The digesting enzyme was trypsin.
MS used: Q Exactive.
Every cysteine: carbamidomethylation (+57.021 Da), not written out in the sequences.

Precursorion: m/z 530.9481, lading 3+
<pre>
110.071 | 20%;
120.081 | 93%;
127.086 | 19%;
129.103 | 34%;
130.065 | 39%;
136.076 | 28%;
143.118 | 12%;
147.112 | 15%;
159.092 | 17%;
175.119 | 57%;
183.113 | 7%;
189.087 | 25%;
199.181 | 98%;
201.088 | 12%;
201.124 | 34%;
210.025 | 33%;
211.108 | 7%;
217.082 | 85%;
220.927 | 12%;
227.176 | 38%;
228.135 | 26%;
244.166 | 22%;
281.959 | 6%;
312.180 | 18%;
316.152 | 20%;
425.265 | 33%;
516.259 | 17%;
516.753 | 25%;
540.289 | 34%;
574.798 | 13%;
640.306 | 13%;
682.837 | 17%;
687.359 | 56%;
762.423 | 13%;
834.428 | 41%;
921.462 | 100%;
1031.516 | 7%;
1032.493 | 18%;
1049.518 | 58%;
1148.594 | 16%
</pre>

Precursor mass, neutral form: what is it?
1589.822 Da; that is (m/z − 1.00728) times 3.

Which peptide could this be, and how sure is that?
ILSEVQSFFDIHR (99%)

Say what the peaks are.
175.119: y1 +R, 312.180: y2 +H, 425.265: y3 +I, 540.289: y4 +D, 687.359: y5 +F, 834.428: y6 +F, 921.462: y7 +S, 1049.518: y8 +Q, 1148.594: y9 +V, 574.798: y9^2+, 682.837: y11^2+ +SE, 227.176: b2 +IL, 1031.516: y8-18, 1032.493: y8-17, 516.259: y8-18^2+, 516.753: y8-17^2+, 199.181: a2, 183.113: internal LS-18, 189.087: internal SE-28, 201.124: internal LS, 217.082: internal SE, 228.135: internal VQ, 316.152: internal SEV, 110.071: H immonium, 120.081: F immonium

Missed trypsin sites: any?
No.

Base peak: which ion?
The signal at m/z 921.462 corresponds to y7, namely the last 7 residues (SFFDIHR), charge 1+.

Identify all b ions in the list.
b2.